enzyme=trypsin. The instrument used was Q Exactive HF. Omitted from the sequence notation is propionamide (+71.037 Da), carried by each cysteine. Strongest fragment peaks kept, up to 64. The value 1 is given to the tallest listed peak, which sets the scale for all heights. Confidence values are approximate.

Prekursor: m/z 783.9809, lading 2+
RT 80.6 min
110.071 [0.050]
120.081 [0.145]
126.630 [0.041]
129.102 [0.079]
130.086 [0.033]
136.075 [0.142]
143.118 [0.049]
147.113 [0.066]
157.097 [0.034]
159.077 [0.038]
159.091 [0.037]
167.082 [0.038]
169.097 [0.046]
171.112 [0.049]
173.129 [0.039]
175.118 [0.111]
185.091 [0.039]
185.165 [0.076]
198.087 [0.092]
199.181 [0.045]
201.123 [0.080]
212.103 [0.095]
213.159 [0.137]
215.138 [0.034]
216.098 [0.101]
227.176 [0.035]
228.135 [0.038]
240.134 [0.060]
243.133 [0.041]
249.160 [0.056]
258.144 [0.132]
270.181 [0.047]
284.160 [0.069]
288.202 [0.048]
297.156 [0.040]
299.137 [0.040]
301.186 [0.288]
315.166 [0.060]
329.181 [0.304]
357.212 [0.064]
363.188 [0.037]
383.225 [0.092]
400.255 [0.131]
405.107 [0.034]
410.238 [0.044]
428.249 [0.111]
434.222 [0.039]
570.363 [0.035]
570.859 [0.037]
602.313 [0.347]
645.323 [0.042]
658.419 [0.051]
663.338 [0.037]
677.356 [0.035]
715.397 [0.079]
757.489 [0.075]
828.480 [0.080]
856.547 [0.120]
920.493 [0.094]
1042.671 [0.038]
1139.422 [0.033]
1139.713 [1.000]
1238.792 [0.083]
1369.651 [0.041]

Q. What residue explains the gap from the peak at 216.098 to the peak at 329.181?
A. Observed 113.083, residue mass 113.084, matched to leucine or isoleucine (L/I).

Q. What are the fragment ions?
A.
  1139.713 y_11
  329.181 b_4
  301.186 a_4
  258.144 SGL internal
  400.255 a_5
  856.547 y_8
  175.118 y_1
  428.249 b_5
  216.098 b_3
  383.225 VPSV internal
  198.087 b_3-H2O
  1238.792 y_12
  757.489 y_7
  284.160 VPS internal
  357.212 SGLV internal
  240.134 SGL-H2O internal
  658.419 y_6
  270.181 GLV internal
  410.238 b_5-H2O
  1042.671 y_10
  159.077 b_2
  570.363 y_11++

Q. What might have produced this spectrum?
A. ASGLVPSVVVLVATVR
Match confidence: near certain
Likely also present: IYEGSILEVDCDILIPAASEK, charge 3, m/z 783.73; its peaks: y_1 147.113, y_3 363.188, y_4 434.222, y_6 602.313, b_6 663.338, y_7 715.397, y_8 828.480